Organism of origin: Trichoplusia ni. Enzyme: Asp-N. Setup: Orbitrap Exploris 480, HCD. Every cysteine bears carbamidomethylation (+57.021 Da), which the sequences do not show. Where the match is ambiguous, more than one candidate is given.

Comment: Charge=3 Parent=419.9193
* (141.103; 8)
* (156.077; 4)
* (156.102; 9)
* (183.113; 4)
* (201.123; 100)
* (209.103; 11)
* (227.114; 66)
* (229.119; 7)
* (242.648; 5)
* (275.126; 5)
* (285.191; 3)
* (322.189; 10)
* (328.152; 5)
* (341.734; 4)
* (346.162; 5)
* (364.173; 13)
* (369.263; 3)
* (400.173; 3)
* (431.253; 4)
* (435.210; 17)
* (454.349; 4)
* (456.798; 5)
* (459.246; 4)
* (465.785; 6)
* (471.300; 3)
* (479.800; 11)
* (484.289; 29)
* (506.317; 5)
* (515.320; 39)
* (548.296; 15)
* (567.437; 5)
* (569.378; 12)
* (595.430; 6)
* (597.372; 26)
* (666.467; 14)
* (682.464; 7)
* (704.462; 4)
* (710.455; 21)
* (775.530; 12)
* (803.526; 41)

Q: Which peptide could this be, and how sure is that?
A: DIVRLLIAHHA, 99%

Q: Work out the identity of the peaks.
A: 227.114 -> y2, 364.173 -> y3, 435.210 -> y4, 548.296 -> y5, 465.785 -> y8^2, 515.320 -> y9^2, 229.119 -> b2, 484.289 -> b4, 242.648 -> b4^2, 597.372 -> b5, 710.455 -> b6, 209.103 -> y2-H2O, 346.162 -> y3-H2O, 201.123 -> a2, 569.378 -> a5, 682.464 -> a6, 275.126 -> internal HH, 322.189 -> internal IAH, 369.263 -> internal IVR, 459.246 -> internal IAHH

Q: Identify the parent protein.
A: Ankyrin repeat domain-containing protein 17 isoform X1 (LOC113496677, A0A7E5VUF2), residues 277 to 287.

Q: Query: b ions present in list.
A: b2, b4, b5 and b6.